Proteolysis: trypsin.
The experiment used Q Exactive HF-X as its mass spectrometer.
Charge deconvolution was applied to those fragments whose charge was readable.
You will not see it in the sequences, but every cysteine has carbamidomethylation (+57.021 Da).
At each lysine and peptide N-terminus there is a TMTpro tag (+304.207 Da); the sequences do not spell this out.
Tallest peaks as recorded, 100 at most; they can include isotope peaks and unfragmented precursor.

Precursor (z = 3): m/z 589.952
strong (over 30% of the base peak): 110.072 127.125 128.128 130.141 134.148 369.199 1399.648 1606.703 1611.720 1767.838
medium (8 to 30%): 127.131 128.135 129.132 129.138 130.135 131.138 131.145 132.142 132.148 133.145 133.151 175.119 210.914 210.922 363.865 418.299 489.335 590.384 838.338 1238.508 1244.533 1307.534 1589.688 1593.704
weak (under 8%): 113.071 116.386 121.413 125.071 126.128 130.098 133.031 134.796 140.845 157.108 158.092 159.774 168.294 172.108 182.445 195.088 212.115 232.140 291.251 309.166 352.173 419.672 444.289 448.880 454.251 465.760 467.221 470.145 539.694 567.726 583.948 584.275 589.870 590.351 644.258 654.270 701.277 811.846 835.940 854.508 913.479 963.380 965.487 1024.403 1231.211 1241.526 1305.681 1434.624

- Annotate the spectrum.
  110.07: imm. H, 126.13: tag reporter, 127.13: tag reporter, 127.13: tag reporter, 128.13: tag reporter, 128.14: tag reporter, 129.13: tag reporter, 129.14: tag reporter, 130.14: tag reporter, 130.14: tag reporter, 131.14: tag reporter, 131.15: tag reporter, 132.14: tag reporter, 132.15: tag reporter, 133.15: tag reporter, 133.15: tag reporter, 134.15: tag reporter, 157.11: y(1)-H2O, 158.09: y(1)-NH3, 175.12: y(1), 195.09: int. HG, 232.14: y(2), 352.17: y(3)-NH3, 369.20: y(3), 419.67: y(7)++, 465.76: b(5)++, 470.15: int. HGCD, 583.95: p-H2O+++, 644.26: y(5), 654.27: y(11)++, 701.28: y(6), 838.34: y(7), 913.48: b(5)-NH3, 1024.40: y(9), 1307.53: y(11), 1399.65: b(9), 1767.84: p

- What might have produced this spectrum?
  - RPWGEHGCDHGR (0.99)

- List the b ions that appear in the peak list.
  b5 and b9.

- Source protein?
  Soluble scavenger receptor cysteine-rich domain-containing protein SSC5D (LOC103057442, A0A9F2R4D2), residues 438 to 449.

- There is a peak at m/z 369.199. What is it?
  m/z 369.199 is y(3): the last 3 residues (HGR), charge 1+.

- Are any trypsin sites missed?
  Missed sites: 0.